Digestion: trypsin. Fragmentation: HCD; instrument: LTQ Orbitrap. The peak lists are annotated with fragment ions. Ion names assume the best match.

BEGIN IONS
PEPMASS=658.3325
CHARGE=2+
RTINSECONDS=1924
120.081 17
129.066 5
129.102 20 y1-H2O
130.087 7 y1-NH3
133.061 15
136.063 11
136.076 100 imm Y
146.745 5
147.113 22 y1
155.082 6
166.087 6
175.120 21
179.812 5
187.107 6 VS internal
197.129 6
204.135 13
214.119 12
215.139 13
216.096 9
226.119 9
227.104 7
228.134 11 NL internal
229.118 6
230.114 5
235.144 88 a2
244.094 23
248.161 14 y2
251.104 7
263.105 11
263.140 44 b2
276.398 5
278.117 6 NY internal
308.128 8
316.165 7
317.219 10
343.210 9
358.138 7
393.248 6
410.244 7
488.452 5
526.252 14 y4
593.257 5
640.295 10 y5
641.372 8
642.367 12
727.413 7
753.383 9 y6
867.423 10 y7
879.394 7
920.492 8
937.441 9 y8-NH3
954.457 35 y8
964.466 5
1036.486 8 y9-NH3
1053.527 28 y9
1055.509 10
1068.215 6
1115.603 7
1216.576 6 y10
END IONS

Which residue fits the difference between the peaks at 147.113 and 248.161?
Difference 101.048, in line with threonine (T) (residue mass 101.048).

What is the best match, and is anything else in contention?
VYVSNLNYDTK
Chance of being right: 0.99

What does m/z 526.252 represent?
mz=526.252; ion=y4; description=the last 4 residues (YDTK), charge 1+

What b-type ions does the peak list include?
b2.